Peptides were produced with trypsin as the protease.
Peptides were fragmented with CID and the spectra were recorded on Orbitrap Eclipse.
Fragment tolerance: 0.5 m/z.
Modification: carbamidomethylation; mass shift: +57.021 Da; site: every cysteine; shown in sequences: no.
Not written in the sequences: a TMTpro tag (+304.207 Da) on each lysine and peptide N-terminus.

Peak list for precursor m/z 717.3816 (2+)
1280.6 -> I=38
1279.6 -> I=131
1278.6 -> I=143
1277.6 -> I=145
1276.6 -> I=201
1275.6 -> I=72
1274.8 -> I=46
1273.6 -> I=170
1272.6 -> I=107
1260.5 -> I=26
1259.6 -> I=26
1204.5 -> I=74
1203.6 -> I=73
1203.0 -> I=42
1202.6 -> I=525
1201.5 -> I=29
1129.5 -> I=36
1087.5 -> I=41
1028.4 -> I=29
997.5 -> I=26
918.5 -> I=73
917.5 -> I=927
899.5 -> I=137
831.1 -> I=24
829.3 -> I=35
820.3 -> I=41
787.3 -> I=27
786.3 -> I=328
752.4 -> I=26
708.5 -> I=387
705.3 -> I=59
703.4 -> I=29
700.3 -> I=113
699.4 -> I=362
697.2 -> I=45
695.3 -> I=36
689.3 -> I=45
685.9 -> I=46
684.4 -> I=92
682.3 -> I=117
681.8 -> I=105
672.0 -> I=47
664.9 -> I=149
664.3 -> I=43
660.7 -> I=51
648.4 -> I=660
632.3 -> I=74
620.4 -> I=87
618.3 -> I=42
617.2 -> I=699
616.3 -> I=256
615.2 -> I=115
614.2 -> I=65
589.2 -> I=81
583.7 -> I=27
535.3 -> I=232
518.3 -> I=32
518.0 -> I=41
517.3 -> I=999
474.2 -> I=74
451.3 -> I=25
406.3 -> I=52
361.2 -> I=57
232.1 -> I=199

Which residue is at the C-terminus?
R (arginine).

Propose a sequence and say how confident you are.
TEIPGDGIDGR, confident

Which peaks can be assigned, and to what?
232.1 (y2+), 517.3 (y5+), 632.3 (y6+), 689.3 (y7+), 786.3 (y8+), 899.5 (y9+), 406.3 (b1+), 535.3 (b2+), 648.4 (b3+), 917.5 (b6+), 1087.5 (b8+), 1202.6 (b9+), 1259.6 (b10+), 614.2 (y6-H2O+), 615.2 (y6-NH3+), 620.4 (a3+), 708.5 (precursor-H2O++), 787.3 (y8+ 13C), 918.5 (b6+ 13C), 1260.5 (b10+ 13C)

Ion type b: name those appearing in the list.
b1, b2, b3, b6, b8, b9 and b10.

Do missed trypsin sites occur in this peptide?
None present.